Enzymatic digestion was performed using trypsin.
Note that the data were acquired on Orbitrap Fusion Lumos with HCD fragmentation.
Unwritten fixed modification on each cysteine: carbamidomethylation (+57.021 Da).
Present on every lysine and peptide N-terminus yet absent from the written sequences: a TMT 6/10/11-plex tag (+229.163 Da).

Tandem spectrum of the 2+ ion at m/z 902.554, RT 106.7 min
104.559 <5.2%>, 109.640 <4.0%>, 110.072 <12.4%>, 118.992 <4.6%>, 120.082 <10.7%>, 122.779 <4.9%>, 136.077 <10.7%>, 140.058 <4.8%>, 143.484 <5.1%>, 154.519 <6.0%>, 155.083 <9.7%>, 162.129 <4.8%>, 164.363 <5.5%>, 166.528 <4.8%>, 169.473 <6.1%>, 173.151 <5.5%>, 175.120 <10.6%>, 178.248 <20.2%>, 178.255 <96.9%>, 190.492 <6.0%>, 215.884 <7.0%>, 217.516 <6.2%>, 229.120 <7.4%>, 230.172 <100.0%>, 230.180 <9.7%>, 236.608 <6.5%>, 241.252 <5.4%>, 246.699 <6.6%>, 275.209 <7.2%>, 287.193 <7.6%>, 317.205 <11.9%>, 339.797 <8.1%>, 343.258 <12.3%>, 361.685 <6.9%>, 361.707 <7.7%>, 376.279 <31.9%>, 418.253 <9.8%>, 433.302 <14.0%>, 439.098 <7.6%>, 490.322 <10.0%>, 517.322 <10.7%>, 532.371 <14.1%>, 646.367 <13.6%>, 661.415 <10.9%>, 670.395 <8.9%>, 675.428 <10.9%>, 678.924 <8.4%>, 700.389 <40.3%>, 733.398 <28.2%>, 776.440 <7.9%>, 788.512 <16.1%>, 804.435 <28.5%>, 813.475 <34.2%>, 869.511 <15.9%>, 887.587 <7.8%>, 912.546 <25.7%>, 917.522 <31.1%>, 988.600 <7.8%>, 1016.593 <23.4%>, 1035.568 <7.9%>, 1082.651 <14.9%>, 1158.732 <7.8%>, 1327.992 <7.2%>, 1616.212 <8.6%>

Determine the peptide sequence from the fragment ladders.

The neutral mass calculated from the precursor m/z 902.554 and charge 2+ is 1803.093 Da.

y-ion ladder, read starting at the C-terminus, from H2O plus a proton (19.018):
y1 376.279: +357.261 = K(+229.16)
y ion 675.428: +299.149 = a mass that would fit L/I + W
y ion 788.512: +113.084 = L/I
y ion 887.587: +99.075 = V
y ion 1158.732: +271.145 = a mass that would fit D + R
Going from the last y ion to the whole peptide (MH+): 645.37 = a gap, left open

The b ladder begins at 1.007 (a proton) and is read from the N-terminus:
b1 317.205: +316.198 = S with the terminal +229.16
b2 418.253: +101.048 = T
b3 517.322: +99.069 = V
b4 646.367: +129.045 = E
b5 733.398: +87.031 = S
b6 804.435: +71.037 = A
b7 917.522: +113.087 = L/I
b8 1016.593: +99.071 = V

That gives STVESALVL[gap 299.149]K; these steps do not settle the rest. I and L are not distinguished.

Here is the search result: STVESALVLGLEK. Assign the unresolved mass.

299.149: GLE, 299.148 by calculation
Whole peptide: calculated 1803.076 Da, measured 1803.093.

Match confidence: 0.99
Fragment assignments:
- 230.17: cleaved tag
- 317.21: b1
- 376.28: y1
- 418.25: b2
- 517.32: b3
- 646.37: b4
- 675.43: y4
- 733.40: b5
- 776.44: a6
- 788.51: y5
- 804.44: b6
- 887.59: y6
- 917.52: b7
- 988.60: a8
- 1016.59: b8
- 1158.73: y9